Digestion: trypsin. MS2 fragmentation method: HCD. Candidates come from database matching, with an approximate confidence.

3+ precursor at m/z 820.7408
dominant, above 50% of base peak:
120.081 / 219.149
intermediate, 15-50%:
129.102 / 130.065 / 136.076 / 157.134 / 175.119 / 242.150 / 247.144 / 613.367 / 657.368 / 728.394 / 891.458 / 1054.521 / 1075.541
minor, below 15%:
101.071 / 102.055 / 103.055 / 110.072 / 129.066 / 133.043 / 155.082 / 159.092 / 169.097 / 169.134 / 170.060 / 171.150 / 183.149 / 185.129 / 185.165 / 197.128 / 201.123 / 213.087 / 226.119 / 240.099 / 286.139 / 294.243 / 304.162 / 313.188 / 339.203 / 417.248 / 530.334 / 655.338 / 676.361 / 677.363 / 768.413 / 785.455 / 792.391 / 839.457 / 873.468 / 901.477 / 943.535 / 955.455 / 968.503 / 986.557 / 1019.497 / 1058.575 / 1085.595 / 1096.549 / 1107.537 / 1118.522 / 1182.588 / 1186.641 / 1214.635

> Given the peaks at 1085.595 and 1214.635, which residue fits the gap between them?
The difference is 129.040, which corresponds to glutamate (E), residue mass 129.043.

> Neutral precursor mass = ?
First m/z − 1.00728, then × 3: 2459.201 Da.

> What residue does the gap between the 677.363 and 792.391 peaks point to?
Observed 115.028, residue mass 115.027, matched to aspartate (D).

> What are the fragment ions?
101.071 [Imm-Q], 102.055 [Imm-E], 120.081 [Imm-F], 133.043 [Imm-C(cam)], 136.076 [Imm-Y], 157.134 [int LA-CO], 175.119 [y1], 185.129 [int LA], 219.149 [a2], 226.119 [int PQ], 242.150 [int QL], 247.144 [b2], 304.162 [y2], 313.188 [int QLA], 339.203 [int PQL], 417.248 [y3], 530.334 [y4], 613.367 [y5-CH4SO], 676.361 [b5], 677.363 [y5], 728.394 [y6-CH4SO], 792.391 [y6], 891.458 [y7-CH4SO], 901.477 [b7], 955.455 [y7], 1054.521 [y8-CH4SO], 1075.541 [y17-CH4SO++], 1085.595 [b9], 1107.537 [y17++], 1118.522 [y8], 1186.641 [a10], 1214.635 [b10]

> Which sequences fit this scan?
FVLC(cam)RPQLAEQYYDM(ox)LIER
Confidence in the match: near certain, 99%

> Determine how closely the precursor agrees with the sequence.
The calculated m/z is 820.7399, so the error is +1.2 ppm.

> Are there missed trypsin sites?
None present.